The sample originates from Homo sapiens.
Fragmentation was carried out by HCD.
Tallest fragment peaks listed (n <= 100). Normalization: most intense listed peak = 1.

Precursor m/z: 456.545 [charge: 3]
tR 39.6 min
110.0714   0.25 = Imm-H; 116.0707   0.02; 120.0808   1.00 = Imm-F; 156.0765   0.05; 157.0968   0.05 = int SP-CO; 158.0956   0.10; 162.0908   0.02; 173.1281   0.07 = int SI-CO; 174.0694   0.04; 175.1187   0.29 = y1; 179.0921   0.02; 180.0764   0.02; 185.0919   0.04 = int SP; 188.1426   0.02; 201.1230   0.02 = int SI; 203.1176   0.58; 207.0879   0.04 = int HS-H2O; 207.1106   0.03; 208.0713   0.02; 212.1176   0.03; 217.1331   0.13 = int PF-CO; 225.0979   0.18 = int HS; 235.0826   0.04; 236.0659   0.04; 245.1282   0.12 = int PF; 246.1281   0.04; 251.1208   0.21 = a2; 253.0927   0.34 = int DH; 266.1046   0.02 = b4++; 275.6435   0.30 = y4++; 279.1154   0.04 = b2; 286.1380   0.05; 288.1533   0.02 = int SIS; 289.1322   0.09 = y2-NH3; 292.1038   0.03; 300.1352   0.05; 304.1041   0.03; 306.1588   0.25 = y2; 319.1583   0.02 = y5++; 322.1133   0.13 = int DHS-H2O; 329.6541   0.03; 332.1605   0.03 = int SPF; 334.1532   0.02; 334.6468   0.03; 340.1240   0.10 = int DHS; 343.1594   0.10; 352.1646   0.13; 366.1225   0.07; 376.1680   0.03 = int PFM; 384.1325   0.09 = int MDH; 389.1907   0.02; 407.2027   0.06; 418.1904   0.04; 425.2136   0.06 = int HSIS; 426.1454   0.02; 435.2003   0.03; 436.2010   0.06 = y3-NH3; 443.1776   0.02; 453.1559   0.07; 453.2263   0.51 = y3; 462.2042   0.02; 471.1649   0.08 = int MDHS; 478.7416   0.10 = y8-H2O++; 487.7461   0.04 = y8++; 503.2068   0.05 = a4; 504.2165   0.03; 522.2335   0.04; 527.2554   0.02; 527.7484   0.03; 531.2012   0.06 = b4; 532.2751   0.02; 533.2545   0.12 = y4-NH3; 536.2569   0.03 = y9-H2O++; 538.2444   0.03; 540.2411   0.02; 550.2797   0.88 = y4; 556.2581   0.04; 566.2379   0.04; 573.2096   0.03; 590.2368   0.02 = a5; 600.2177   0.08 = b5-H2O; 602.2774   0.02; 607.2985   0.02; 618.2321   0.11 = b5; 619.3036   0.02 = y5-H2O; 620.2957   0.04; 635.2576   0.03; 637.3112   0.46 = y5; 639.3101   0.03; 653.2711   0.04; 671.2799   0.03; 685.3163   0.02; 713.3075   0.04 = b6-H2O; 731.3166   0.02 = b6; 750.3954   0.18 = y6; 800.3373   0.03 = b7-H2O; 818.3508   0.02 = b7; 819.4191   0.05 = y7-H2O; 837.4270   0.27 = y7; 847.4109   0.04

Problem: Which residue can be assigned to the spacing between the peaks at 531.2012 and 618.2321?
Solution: The gap equals 87.0309 and corresponds to serine (S), which has a residue mass of 87.0320.

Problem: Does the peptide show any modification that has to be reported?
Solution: No, nothing to report.

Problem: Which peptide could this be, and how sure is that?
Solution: FMDHSISPFMR
Certainty: 99%
Also possible: none close

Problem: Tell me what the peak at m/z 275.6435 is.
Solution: The annotation at m/z 275.6435 is y4++, which stands for the last 4 residues (PFMR), charge 2+.

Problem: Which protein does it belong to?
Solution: Sulfotransferase 1A1 (SULT1A1, P50225), residues 247 to 257; it is shared, with other genes numbering 1.

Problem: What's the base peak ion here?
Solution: The peak at m/z 120.0808 belongs to Imm-F, i.e. the immonium ion of phenylalanine.

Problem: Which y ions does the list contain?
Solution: y1, y2, y3, y4, y5, y6, y7 and y8.